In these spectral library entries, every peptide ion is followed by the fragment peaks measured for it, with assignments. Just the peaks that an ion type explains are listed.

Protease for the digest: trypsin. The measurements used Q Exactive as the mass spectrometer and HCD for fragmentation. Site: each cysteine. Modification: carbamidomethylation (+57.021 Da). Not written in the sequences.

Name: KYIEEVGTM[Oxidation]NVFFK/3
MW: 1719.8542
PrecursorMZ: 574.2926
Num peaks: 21
120.081 16 imm(F)
129.102 100 y1-H2O
130.086 12 y1-NH3
136.076 11 imm(Y)
147.113 19 y1
277.154 5 y2-NH3
294.181 18 y2
372.175 5 internal IEE
405.249 5 b3
441.248 17 y3
471.230 7 y8-H2O 2+
534.293 5 b4
645.323 5 b5-H2O
654.361 9 y5
663.334 19 b5
762.401 5 b6
801.395 7 y6
819.424 5 b7
895.466 5 y8-CH4SO
941.453 5 y8-H2O
959.466 5 y8
Posterior probability: 99%

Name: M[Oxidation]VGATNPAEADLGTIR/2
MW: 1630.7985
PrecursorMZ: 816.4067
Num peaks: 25
175.119 8 y1
183.113 5 b2-CH4SO
212.103 6 internal NP
219.116 44 a2
240.134 6 b3-CH4SO
247.111 31 b2
304.132 28 b3
311.171 7 b4-CH4SO
375.170 11 b4
446.272 7 y4
458.207 7 b5-H2O
476.217 6 b5
521.780 9 y10 2+
559.356 28 y5
572.248 3 b6-H2O
590.260 5 b6
674.384 6 y6
745.420 17 y7
874.463 12 y8
945.500 11 y9
1042.553 100 y10
1156.596 29 y11
1257.643 24 y12
1328.684 8 y13
1385.703 27 y14
Posterior probability: 99%

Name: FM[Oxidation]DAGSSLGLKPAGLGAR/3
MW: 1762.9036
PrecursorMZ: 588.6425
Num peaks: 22
175.119 15 y1
231.113 10 b2-CH4SO
263.069 7 internal M[Oxidation]D
295.111 9 b2
321.190 8 y7 2+
385.238 5 y8 2+
410.138 9 b3
470.290 6 y10 2+
473.283 7 y5
526.831 6 y11 2+
544.320 7 y6
567.309 7 prec-CH4SO 3+
570.348 6 y12 2+
613.865 5 y13 2+
641.372 100 y7
677.893 12 y15 2+
735.407 32 y16 2+
769.467 21 y8
882.552 6 y9
939.573 24 y10
1052.657 6 y11
1139.687 5 y12
Posterior probability: 99%

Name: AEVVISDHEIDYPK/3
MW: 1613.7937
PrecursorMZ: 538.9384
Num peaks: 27
129.102 27 y1-H2O
136.076 21 imm(Y)
147.113 18 y1
171.149 35 internal VV-CO
173.092 100 a2
185.165 60 internal VI-CO
199.144 24 internal VV
201.087 95 b2
201.123 15 internal IS
213.160 26 internal VI
226.155 15 y2-H2O
244.166 66 y2
300.156 16 b3
407.229 25 y3
451.224 15 y7 2+
552.252 22 y9 2+
552.756 23 y9 2+ M+1
608.796 33 y10 2+
635.339 9 y5
658.331 16 y11 2+
658.832 25 y11 2+ M+1
707.865 12 y12 2+
764.385 8 y6
901.442 11 y7
1103.501 24 y9
1216.585 12 y10
1217.587 12 y10 M+1
Posterior probability: 99%